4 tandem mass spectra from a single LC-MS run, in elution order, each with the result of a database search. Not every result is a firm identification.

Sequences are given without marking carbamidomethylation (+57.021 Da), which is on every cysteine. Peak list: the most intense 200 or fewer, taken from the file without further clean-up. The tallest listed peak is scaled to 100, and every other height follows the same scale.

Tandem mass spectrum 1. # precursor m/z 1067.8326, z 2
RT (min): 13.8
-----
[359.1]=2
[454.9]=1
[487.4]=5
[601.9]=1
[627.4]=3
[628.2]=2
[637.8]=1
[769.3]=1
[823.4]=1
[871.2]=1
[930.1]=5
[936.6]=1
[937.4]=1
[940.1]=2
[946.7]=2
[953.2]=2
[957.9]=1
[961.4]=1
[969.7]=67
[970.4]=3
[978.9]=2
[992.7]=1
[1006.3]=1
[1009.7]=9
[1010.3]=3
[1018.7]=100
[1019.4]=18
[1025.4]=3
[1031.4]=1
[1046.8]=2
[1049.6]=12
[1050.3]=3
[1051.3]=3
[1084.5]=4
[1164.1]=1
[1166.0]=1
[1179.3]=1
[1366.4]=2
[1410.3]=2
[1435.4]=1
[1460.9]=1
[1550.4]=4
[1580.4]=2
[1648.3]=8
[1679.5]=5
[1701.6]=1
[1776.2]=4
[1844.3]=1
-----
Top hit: SGRQES(+79.97)DEDS(+79.97)DS(+79.97)DQPSR
Confidence in the match: 0.55
Could also be: S(+79.97)GRQESDEDS(+79.97)DS(+79.97)DQPSR (0.35)
Ions assigned for the leading candidate:
- y3, 359.1
- y4, 487.4
- b6-H3PO4, 627.4
- y6, 769.3
- b8-H3PO4, 871.2
- y15-H3PO4++, 946.7
- y8-H3PO4, 953.2
- b8, 969.7
- precursor-H3PO4++, 1018.7
- y8, 1051.3
- b9, 1084.5
- b11, 1366.4
- y11, 1410.3
- b12-H3PO4, 1435.4
- b13-H3PO4, 1550.4
- b13, 1648.3

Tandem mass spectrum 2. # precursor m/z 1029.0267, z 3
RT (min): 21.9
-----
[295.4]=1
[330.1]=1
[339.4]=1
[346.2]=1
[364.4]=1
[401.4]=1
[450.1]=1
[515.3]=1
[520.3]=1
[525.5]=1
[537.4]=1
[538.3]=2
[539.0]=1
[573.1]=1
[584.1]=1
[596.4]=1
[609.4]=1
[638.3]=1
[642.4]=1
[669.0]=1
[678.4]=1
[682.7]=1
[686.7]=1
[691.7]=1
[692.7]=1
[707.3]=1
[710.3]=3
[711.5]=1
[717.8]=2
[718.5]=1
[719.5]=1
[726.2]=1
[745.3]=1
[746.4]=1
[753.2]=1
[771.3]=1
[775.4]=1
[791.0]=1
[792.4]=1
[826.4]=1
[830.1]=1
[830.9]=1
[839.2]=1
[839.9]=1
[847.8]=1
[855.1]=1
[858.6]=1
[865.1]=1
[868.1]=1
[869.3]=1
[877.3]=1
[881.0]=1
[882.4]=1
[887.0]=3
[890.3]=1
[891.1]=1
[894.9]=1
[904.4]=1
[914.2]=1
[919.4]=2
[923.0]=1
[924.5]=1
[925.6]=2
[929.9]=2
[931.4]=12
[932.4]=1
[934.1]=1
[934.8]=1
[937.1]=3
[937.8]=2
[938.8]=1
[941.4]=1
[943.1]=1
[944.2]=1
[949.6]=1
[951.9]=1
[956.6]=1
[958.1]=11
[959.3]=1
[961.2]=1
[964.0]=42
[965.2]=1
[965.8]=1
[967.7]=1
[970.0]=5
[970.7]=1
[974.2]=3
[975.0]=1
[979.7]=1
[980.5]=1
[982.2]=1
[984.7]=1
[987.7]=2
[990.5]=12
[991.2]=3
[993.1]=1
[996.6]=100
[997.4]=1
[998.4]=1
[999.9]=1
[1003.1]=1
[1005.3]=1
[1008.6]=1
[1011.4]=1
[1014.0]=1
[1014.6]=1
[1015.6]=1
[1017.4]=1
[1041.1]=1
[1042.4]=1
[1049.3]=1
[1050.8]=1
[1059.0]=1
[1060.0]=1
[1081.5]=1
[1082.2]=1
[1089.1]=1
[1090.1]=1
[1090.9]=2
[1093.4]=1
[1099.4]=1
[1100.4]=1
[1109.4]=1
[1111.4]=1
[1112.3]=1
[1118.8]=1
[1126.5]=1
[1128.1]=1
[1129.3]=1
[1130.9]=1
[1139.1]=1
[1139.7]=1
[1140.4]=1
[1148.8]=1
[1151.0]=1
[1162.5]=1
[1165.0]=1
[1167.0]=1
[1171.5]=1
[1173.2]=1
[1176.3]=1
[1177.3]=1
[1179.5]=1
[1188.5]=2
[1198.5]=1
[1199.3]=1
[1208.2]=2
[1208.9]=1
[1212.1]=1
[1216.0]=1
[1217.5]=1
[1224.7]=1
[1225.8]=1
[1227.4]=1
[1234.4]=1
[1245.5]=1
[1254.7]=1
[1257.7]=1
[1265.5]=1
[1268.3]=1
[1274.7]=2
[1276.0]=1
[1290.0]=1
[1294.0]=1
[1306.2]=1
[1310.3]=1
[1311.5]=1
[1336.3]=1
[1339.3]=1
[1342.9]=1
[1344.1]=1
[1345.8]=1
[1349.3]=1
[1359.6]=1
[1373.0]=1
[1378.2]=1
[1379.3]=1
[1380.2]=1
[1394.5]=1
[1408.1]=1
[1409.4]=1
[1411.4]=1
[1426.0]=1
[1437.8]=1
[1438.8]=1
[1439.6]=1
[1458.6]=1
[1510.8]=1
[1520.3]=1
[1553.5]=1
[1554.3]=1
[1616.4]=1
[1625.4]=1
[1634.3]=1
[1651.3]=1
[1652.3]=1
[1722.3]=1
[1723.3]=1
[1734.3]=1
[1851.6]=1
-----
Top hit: AEEGGES(+79.97)EGDAS(+79.97)EKDAKEGGS(+79.97)DGDHPER
Confidence in the match: 0.80
Could also be: none found
Ions assigned:
- y6, 710.3
- y13++, 717.8
- y25-H3PO4+++, 887.0
- y26-H3PO4+++, 929.9
- b19-H3PO4++, 970.0
- b18++, 990.5
- precursor-H3PO4+++, 996.6

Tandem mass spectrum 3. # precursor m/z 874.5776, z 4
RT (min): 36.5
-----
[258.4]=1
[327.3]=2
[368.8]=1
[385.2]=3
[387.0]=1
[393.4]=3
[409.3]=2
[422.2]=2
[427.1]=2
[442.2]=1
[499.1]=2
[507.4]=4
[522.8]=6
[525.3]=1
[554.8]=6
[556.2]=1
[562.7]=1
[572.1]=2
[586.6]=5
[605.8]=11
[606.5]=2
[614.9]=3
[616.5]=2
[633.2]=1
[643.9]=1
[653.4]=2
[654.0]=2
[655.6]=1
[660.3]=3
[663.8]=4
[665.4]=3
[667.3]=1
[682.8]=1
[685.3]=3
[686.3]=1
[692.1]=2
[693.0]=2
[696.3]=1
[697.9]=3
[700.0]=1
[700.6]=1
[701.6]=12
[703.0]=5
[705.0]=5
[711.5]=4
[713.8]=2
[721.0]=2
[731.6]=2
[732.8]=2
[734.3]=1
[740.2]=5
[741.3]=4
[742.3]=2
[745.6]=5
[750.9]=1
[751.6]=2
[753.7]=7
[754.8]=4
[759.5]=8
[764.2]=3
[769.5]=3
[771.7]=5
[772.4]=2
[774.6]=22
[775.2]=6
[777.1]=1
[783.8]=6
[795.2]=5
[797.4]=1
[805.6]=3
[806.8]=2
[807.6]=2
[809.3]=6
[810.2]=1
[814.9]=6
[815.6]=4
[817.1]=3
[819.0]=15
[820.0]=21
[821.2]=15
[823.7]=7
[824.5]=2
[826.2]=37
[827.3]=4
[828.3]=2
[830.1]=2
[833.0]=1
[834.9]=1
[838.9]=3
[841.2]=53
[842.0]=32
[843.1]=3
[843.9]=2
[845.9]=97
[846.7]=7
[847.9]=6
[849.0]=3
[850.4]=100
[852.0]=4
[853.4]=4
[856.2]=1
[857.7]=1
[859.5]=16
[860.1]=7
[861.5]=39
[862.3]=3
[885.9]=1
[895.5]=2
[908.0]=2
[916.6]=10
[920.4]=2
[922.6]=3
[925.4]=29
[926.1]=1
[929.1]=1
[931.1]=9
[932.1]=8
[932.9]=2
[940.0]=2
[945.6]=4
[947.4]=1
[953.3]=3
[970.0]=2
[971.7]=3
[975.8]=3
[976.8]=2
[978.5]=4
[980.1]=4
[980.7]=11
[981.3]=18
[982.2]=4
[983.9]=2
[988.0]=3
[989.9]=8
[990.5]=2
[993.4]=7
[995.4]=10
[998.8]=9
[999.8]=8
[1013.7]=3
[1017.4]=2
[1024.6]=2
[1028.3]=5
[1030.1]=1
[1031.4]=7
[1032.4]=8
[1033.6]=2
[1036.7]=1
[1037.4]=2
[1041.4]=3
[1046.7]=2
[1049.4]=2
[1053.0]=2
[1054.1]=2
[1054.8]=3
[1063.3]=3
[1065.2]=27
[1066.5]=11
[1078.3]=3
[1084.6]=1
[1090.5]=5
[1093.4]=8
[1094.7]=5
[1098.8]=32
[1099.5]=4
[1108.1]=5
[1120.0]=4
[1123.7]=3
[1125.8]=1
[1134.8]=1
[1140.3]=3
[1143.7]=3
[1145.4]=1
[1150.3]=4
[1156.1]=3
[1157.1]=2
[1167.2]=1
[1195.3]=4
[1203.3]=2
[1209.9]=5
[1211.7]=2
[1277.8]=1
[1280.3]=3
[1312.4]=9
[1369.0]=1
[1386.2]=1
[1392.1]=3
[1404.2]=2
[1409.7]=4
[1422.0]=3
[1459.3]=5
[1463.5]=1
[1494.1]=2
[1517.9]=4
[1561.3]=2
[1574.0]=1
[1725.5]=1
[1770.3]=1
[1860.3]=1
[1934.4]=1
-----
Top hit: S(+79.97)NTTCDGDKESEIEDVET(+79.97)DSGNS(+79.97)PEDLRR
Confidence in the match: 0.30
Could also be: S(+79.97)NTTCDGDKESEIEDVETDS(+79.97)GNS(+79.97)PEDLRR (0.15); SNT(+79.97)TCDGDKESEIEDVET(+79.97)DSGNS(+79.97)PEDLRR (0.05); S(+79.97)NTTCDGDKESEIEDVET(+79.97)DS(+79.97)GNSPEDLRR (0.05)
Ions assigned for the leading candidate:
- y10++, 605.8
- y14-H3PO4++, 819.0
- precursor-H3PO4++++, 850.4
- y22-H3PO4+++, 861.5
- y15-H2O++, 916.6
- y15++, 925.4
- b8 or b16++, 931.1
- y16-NH3++ or y16-H2O++, 981.3
- y16++, 989.9
- b17++, 995.4
- y25-H2O+++, 998.8
- y8, 1066.5
- b10-H3PO4, 1090.5
- b19-H3PO4++, 1094.7

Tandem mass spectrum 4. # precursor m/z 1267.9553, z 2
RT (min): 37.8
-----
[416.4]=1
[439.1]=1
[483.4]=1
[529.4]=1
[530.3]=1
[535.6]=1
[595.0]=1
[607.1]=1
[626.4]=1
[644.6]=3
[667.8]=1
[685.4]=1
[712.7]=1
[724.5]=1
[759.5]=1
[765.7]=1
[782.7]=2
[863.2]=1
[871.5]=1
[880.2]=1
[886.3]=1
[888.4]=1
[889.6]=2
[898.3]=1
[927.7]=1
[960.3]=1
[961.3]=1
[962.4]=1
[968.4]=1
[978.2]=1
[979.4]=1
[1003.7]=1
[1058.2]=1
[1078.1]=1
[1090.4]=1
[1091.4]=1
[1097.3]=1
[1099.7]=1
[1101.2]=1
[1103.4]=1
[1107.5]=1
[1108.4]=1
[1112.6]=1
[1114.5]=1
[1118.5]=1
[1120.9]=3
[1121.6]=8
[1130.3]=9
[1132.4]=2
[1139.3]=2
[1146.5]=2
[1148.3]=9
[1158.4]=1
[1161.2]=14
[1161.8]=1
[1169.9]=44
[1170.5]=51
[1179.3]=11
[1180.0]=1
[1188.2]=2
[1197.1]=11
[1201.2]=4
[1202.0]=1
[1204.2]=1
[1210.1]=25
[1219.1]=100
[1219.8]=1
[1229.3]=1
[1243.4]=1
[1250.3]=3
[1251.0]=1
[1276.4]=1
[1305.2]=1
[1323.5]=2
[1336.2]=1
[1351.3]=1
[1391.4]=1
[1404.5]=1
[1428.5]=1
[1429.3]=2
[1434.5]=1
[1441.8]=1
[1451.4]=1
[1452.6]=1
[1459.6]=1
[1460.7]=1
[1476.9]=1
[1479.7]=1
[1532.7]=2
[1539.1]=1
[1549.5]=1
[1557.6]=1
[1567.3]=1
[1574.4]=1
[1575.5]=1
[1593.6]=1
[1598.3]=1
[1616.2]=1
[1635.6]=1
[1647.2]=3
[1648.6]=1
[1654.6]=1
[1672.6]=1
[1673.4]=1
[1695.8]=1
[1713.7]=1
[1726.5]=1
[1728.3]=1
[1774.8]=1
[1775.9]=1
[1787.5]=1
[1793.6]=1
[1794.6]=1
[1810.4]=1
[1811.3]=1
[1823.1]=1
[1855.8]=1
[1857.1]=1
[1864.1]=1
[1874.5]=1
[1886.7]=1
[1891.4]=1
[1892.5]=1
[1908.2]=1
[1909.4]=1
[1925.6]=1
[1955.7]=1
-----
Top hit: RRTS(+79.97)S(+79.97)DDES(+79.97)EEDEDDLLQR
Confidence in the match: 0.40
Could also be: RRT(+79.97)S(+79.97)SDDES(+79.97)EEDEDDLLQR (0.20); RRT(+79.97)SS(+79.97)DDES(+79.97)EEDEDDLLQR (0.15)
Ions assigned for the leading candidate:
- y5, 644.6
- y9, 1132.4
- precursor-H3PO4++, 1219.1
- b12, 1647.2

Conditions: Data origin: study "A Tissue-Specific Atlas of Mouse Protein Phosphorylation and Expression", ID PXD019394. Organism(s): Mus musculus. Conditions of this sample: run type: fraction series; material: testis; extract: phosphopeptides, SCX-IMAC enrichment; fraction: 11. Protease for the digest: trypsin. Which instrument and fragmentation? LTQ Orbitrap and CID. Fragments were measured at unit resolution, so match them within 0.5 m/z.